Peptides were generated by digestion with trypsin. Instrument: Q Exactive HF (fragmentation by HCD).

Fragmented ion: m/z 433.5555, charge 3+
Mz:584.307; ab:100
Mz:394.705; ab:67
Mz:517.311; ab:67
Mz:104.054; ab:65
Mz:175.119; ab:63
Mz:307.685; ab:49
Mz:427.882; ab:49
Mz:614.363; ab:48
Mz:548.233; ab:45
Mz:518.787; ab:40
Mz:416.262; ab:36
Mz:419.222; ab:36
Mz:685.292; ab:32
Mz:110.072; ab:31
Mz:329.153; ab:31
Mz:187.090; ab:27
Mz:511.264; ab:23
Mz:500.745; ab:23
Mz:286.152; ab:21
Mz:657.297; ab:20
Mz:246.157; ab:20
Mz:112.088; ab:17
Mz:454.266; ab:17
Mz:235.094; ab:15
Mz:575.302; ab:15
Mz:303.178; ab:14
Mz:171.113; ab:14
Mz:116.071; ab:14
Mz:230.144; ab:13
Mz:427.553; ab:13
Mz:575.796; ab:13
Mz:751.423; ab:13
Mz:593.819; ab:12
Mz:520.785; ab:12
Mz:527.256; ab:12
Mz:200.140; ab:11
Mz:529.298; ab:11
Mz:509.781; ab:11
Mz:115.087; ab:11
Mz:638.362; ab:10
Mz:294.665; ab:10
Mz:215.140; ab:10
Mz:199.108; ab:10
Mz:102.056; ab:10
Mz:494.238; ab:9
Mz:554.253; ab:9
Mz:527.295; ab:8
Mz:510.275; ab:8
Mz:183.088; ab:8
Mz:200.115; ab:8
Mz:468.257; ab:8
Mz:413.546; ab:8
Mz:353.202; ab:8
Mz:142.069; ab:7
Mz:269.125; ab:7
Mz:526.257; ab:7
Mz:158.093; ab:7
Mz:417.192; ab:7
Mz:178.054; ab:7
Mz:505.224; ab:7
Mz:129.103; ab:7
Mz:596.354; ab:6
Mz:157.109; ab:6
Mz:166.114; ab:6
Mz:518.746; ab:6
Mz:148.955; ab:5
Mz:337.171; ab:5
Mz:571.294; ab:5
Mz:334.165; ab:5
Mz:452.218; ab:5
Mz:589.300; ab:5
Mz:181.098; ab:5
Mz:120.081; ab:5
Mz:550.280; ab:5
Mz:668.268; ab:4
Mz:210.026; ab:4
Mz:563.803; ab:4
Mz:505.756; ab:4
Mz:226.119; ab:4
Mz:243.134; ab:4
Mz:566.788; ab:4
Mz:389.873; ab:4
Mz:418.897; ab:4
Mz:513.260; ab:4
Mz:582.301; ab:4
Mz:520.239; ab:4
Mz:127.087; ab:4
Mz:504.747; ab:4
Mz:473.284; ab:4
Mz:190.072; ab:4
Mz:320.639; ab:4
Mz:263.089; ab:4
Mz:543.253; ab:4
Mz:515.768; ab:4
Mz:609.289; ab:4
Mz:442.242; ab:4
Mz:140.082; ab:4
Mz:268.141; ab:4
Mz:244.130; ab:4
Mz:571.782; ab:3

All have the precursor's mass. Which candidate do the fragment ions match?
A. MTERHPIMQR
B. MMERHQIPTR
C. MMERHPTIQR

Selected: C, MMERHPTIQR.

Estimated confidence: 0.99
Annotated peaks: 102.06: E immonium; 104.05: M immonium; 110.07: H immonium; 112.09: R-NH3 immonium; 157.11: y1-H2O; 158.09: y1-NH3; 171.11: int. PT-CO; 175.12: y1; 181.10: int. PT-H2O; 199.11: int. PT; 215.14: int. TI; 235.09: a2; 263.09: b2; 286.15: y2-NH3; 303.18: y2; 307.69: y5++; 389.87: y9+++; 416.26: y3; 417.19: int. MER; 427.55: parent-H2O+++; 427.88: parent-NH3+++; 454.27: y7++; 509.78: y8-H2O++; 510.28: y8-NH3++; 517.31: y4; 518.79: y8++; 520.24: a4; 548.23: b4; 554.25: b9-NH3++; 575.30: y9-H2O++; 575.80: y9-NH3++; 584.31: y9++; 596.35: y5-H2O; 614.36: y5; 657.30: a5; 668.27: b5-NH3; 685.29: b5; 751.42: y6